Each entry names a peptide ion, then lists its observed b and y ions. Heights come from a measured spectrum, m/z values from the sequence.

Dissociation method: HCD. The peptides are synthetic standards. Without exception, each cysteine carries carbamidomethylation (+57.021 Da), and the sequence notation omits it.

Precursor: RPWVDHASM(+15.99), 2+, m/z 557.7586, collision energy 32
166.053 37 y1
253.085 47 y2
254.161 6 b2
324.122 10 y3
396.201 100 b6^2
431.720 46 b7^2
440.240 5 b3
461.181 5 y4
475.236 44 b8^2
539.309 8 b4
576.208 4 y5
654.336 61 b5
791.395 41 b6
862.432 34 b7
949.464 9 b8
958.409 4 y8

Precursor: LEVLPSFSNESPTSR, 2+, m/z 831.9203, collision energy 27
243.134 32 b2
342.202 51 b3
455.286 6 b4
460.251 3 y4
547.283 4 y5
604.781 43 y11^2
661.323 15 y12^2
676.326 2 y6
790.369 3 y7
877.401 8 y8
1024.469 5 y9
1111.501 6 y10
1208.554 100 y11
1321.638 7 y12
1420.707 3 y13

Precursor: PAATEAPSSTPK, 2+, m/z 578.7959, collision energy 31
147.113 5 y1
169.097 100 b2
240.134 66 b3
244.166 42 y2
308.669 1 y6^2
341.182 20 b4
345.213 7 y3
432.245 3 y4
459.232 3 y9^2
470.225 16 b5
519.277 3 y5
541.262 18 b6
616.330 59 y6
687.367 44 y7
725.346 1 b8
812.378 1 b9
816.410 34 y8
913.426 3 b10
917.457 47 y9
988.495 74 y10
1059.532 38 y11

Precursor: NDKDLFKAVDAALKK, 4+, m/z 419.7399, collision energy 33
147.113 76 y1
194.650 12 y3^2
230.077 18 b2
230.168 25 y4^2
265.687 53 y5^2
275.208 94 y2
315.203 9 y9^3
323.200 10 y6^2
358.172 8 b3
364.225 6 y10^3
372.734 17 y7^2
388.292 100 y3
401.920 9 y11^3
408.253 26 y8^2
431.227 5 b7^2
440.262 7 y12^3
459.329 88 y4
466.745 19 b8^2
472.300 34 y9^2
473.199 52 b4
482.961 32 y13^3
516.280 13 b9^2
521.303 29 y14^3
530.366 47 y5
545.835 20 y10^2
573.793 43 b10^2
586.283 36 b5
602.377 8 y11^2
609.312 6 b11^2
645.393 91 y6
659.890 35 y12^2
723.938 4 y13^2
733.352 23 b6
744.461 26 y7
815.499 38 y8
861.446 5 b7
932.484 5 b8
943.594 4 y9

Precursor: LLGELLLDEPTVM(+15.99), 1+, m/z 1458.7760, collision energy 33
166.053 23 y1
227.175 35 b2
265.122 38 y2
284.197 11 b3
366.169 5 y3
413.239 86 b4
463.222 100 y4
526.324 78 b5
592.265 3 y5
639.408 45 b6
867.519 10 b8
996.561 4 b9

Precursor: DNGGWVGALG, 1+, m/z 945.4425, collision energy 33
189.123 30 y2
230.077 19 b2
260.160 8 y3
287.099 27 b3
317.182 8 y4
344.120 100 b4
416.250 23 y5
530.199 94 b5
602.330 6 y6
629.268 51 b6
686.289 27 b7
757.326 37 b8

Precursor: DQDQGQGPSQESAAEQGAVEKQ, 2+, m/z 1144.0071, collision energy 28
147.076 9 y1
244.093 85 b2
275.171 66 y2
359.120 39 b3
404.214 91 y3
487.178 54 b4
503.282 58 y4
544.200 52 b5
574.320 21 y5
631.341 100 y6
672.258 55 b6
729.280 42 b7
759.400 57 y7
779.871 13 y15^2
808.382 22 y16^2
872.411 14 y17^2
888.442 71 y8
900.922 38 y18^2
913.365 12 b9
959.479 86 y9
964.951 28 y19^2
1022.464 21 y20^2
1030.516 39 y10
1041.423 14 b10
1117.548 74 y11
1170.466 27 b11
1246.591 48 y12
1374.650 14 y13
1558.734 24 y15
1615.756 26 y16

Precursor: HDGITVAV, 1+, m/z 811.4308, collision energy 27
253.093 22 b2
310.115 11 b3
423.199 67 b4
524.246 37 b5
559.345 4 y6
623.315 100 b6
694.352 86 b7

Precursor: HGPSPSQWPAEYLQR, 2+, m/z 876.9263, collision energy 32
175.119 7 y1
195.088 18 b2
303.178 1 y2
379.172 4 b4
416.262 3 y3
579.325 9 y4
687.844 10 y11^2
691.316 3 b7
731.360 1 y12^2
779.405 3 y6
779.886 5 y13^2
808.397 8 y14^2
876.457 100 y7
1062.537 17 y8
1174.528 3 b11
1190.595 3 y9
1277.627 5 y10
1374.680 19 y11
1450.675 1 b13
1461.712 6 y12
1558.765 16 y13
1615.786 10 y14

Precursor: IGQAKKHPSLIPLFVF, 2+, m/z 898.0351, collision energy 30
166.086 5 y1
171.113 1 b2
265.155 10 y2
299.171 10 b3
370.208 7 b4
412.223 5 y3
498.303 3 b5
530.817 9 b10^2
587.359 43 b11^2
622.360 48 y5
626.398 8 b6
635.885 26 b12^2
692.427 49 b13^2
735.444 6 y6
763.457 7 b7
765.961 100 b14^2
815.496 78 b15^2
841.493 2 y15^2
1032.613 5 y9
1060.626 12 b10
1169.672 2 y10
1173.710 82 b11
1297.767 5 y11
1383.847 6 b13
1530.916 3 b14

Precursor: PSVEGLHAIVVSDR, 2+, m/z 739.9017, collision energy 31
175.119 45 y1
185.092 28 b2
284.160 17 b3
290.146 2 y2
377.178 16 y3
413.203 18 b4
448.751 16 y8^2
470.225 9 b5
476.246 21 y4
533.804 16 y10^2
575.315 29 y5
583.309 10 b6
595.332 3 b12^2
598.325 18 y11^2
647.859 28 y12^2
688.399 35 y6
691.375 38 y13^2
720.367 18 b7
759.436 74 y7
791.405 20 b8
896.495 100 y8
904.489 11 b9
1003.557 10 b10
1009.579 17 y9
1066.600 48 y10
1102.625 4 b11
1195.643 32 y11
1294.711 6 y12
1304.684 5 b13
1381.743 7 y13

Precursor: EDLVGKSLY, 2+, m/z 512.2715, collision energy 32
182.081 81 y1
245.077 57 b2
295.165 5 y2
333.695 5 y6^2
358.161 28 b3
382.197 6 y3
390.237 3 y7^2
457.229 2 b4
510.292 7 y4
567.314 100 y5
642.346 1 b6
666.382 37 y6
729.378 4 b7
779.466 9 y7
842.462 2 b8